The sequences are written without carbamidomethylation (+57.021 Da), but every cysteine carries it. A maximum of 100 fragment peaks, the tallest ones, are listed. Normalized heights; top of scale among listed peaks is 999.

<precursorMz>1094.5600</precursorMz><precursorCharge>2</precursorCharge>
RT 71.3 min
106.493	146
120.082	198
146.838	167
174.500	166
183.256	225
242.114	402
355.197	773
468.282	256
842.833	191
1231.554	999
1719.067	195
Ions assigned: 1231.554 y10, 355.197 b3, 242.114 b2, 468.282 b4
Likeliest peptide: [Delta:H(2)C(2)]-TNLIVNYLPQNMTQDELR (prob. 40%); other (prob. 60%)
Measured neutral mass: 2187.105 Da

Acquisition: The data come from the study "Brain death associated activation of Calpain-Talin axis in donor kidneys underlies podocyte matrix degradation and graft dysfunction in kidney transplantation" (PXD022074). Species: Homo sapiens. Digestion protease: trypsin. Mass spectrometer used: Q Exactive HF.